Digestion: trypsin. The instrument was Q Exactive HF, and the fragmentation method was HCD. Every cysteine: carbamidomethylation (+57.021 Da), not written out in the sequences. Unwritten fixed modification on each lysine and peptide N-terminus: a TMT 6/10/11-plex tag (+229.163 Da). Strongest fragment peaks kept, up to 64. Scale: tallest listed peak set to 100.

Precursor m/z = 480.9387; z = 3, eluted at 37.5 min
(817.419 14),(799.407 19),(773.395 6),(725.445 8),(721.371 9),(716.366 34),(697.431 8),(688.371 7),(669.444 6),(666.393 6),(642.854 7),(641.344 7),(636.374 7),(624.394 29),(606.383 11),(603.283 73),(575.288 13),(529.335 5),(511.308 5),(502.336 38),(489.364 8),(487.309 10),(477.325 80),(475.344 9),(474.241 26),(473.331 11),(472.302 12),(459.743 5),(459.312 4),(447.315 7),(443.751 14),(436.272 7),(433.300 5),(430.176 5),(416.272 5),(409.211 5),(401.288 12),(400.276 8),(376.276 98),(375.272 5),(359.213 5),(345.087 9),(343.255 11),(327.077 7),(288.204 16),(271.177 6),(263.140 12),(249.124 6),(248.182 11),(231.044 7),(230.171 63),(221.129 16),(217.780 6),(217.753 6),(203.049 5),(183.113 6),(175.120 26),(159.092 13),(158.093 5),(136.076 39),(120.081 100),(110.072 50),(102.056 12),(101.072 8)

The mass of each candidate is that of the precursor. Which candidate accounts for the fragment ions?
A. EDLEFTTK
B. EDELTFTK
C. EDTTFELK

Answer B: EDELTFTK. Tally of matched b and y ions: 6 for A, 9 for B and 5 for C.

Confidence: 99%
Labelled peaks: 376.276 is y1, 477.325 is y2, 624.394 is y3, 725.445 is y4, 359.213 is b1, 474.241 is b2, 603.283 is b3, 716.366 is b4, 817.419 is b5, 459.312 is y2-H2O, 606.383 is y3-H2O, 799.407 is b5-H2O, 575.288 is a3, 688.371 is a4, 221.129 is internal TF-CO, 249.124 is internal TF, 102.056 is immonium E, 120.081 is immonium F, 230.171 is intact tag